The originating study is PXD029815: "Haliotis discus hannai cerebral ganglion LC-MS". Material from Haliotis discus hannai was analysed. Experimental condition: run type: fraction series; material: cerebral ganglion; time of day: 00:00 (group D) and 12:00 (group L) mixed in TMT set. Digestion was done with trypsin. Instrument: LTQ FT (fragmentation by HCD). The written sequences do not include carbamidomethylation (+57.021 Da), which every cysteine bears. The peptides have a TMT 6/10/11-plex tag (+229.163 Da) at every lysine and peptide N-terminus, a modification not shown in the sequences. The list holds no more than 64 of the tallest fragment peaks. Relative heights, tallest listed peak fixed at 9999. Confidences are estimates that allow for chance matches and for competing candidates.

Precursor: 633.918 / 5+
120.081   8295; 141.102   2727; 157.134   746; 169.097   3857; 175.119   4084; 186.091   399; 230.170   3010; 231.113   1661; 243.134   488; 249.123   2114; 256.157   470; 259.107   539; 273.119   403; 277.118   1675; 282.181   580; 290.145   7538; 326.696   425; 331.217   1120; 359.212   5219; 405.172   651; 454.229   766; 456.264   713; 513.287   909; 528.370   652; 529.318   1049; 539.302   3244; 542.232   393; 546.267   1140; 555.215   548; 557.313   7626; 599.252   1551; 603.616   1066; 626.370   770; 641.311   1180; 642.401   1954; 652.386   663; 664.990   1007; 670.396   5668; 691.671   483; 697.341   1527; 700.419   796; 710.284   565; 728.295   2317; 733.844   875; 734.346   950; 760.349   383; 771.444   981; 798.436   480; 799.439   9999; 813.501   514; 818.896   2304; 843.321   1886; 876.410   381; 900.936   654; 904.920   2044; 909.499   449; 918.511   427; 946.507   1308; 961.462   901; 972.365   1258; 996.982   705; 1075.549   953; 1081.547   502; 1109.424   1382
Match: EPTIEFEPALGDGLKHEDEGHDDR with an M+1 precursor
Reliability: high
Lower-ranked matches: none close
Modified residues: only the fixed ones
Molecular formula: C131[13C]8H212N34[15N]2O48
Explained intensity: 91%
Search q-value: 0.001
Peak annotations:
120.081   8295 (immonium F); 141.102   2727 (internal PA-CO); 157.134   746 (?); 169.097   3857 (internal PA); 175.119   4084 (y1); 186.091   399 (?); 230.170   3010 (cleaved tag); 231.113   1661 (?); 243.134   488 (internal IE); 249.123   2114 (internal EF-CO); 256.157   470 (?); 259.107   539 (internal EF-H2O); 273.119   403 (y2-NH3); 277.118   1675 (internal EF); 282.181   580 (internal PAL); 290.145   7538 (y2); 326.696   425 (?); 331.217   1120 (a1); 359.212   5219 (b1); 405.172   651 (y3); 454.229   766 (internal PALGD); 456.264   713 (b2); 513.287   909 (?); 528.370   652 (internal GLK); 529.318   1049 (a3); 539.302   3244 (b3-H2O); 542.232   393 (y4); 546.267   1140 (y12^3+); 555.215   548 (y9^2+); 557.313   7626 (b3); 599.252   1551 (y5); 603.616   1066 (y14^3+); 626.370   770 (?); 641.311   1180 (y15^3+); 642.401   1954 (a4); 652.386   663 (b4-H2O); 664.990   1007 (y16^3+); 670.396   5668 (b4); 691.671   483 (?); 697.341   1527 (y17^3+); 700.419   796 (?); 710.284   565 (y6-H2O); 728.295   2317 (y6); 733.844   875 (y10^2+); 734.346   950 (y10^2+ isotope); 760.349   383 (?); 771.444   981 (a5); 798.436   480 (?); 799.439   9999 (b5); 813.501   514 (?); 818.896   2304 (y12^2+); 843.321   1886 (y7); 876.410   381 (y13^2+); 900.936   654 (?); 904.920   2044 (y14^2+); 909.499   449 (?); 918.511   427 (a6); 946.507   1308 (b6); 961.462   901 (y15^2+); 972.365   1258 (y8); 996.982   705 (y16^2+); 1075.549   953 (b7); 1081.547   502 (?); 1109.424   1382 (y9)